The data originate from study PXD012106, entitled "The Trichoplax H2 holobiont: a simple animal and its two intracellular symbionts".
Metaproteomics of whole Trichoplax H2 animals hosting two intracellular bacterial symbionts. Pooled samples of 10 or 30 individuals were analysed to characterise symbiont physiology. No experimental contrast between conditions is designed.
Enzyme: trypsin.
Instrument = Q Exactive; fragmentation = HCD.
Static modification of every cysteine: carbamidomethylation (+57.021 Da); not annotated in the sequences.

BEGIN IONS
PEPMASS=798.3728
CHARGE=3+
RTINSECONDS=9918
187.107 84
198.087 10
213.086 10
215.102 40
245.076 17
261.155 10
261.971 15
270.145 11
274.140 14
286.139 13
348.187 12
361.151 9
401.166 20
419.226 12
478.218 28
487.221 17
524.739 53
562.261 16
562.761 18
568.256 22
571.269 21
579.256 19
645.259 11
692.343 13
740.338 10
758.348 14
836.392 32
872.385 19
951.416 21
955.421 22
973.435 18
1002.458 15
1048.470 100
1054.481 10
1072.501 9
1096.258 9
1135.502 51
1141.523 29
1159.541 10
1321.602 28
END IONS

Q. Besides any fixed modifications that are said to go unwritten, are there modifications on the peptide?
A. No, none.

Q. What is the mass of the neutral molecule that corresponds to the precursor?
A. M = (m/z − 1.00728) × 3 = 2392.097 Da.

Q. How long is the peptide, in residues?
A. Residue count: 24.

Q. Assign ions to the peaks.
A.
ion	m/z
y3	261.16
y4	348.19
y5	419.23
y6	579.26
y7	692.34
y9	836.39
y10	951.42
y11	1048.47
y11²⁺	524.74
y12	1135.50
y12²⁺	568.26
y14	1321.60
b6	645.26
b7	758.35
b8	872.39
b9	973.44
b9²⁺	487.22
b10	1072.50
b11	1159.54
y2-NH3	187.11
b7-H2O	740.34
b9-H2O	955.42
b9-H2O²⁺	478.22
b10-H2O	1054.48
b11-H2O	1141.52
b11-H2O²⁺	571.27
internal PD	213.09
internal SVS	274.14
internal SLC	361.15

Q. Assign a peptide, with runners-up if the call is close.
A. EGHTGYLNTVSVSPDGSLCASGGK
Probability correct: 0.99

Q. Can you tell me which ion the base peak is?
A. m/z 1048.470: y11, the last 11 residues (PDGSLCASGGK), charge 1+.